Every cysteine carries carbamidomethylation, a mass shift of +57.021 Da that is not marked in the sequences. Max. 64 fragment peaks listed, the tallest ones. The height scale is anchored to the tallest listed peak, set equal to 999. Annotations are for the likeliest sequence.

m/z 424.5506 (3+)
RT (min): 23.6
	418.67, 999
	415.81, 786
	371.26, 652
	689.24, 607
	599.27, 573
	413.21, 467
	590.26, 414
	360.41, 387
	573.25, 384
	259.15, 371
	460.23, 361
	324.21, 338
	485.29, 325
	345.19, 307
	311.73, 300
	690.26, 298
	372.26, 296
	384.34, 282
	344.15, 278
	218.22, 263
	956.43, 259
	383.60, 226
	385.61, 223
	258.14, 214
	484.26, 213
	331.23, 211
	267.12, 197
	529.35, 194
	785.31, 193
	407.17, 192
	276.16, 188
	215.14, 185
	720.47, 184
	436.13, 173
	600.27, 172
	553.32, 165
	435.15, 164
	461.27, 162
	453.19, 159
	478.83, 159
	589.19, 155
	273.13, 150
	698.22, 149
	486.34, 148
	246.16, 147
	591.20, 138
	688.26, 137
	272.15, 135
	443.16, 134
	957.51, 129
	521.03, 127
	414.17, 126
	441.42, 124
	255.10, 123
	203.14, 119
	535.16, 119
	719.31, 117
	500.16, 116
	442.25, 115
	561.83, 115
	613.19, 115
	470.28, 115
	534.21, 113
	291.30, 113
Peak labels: {"y2": 276.16, "y3": 413.21, "y4": 599.27, "y5": 698.22, "y6": 785.31, "y8": 956.43, "y8++": 478.83, "y9++": 529.35, "b2": 215.14, "y2-H2O": 258.14, "precursor-H2O+++": 418.67, "y3 isotope": 414.17, "y4 isotope": 600.27, "y8 isotope": 957.51}
Rank 1: LTTGNSVWHEK
Confidence: 99%
PTMs: none | Error: -0.5 ppm | Explained intensity: 26% | Backbone bonds with an ion: 7 of 10 | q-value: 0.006 | Protein match: 8-amino-7-oxononanoate synthase 2 (bioF, P53556)

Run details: Organism(s): Bacillus subtilis subsp. subtilis NCIB 3610 = ATCC 6051 = DSM 10. Sample details: strain: NCIB 3610; material: pellicle biofilm cells; time: 32 h. Peptides were generated by digestion with trypsin. Fragmentation | HCD. Fragment tolerance: 0.5 m/z.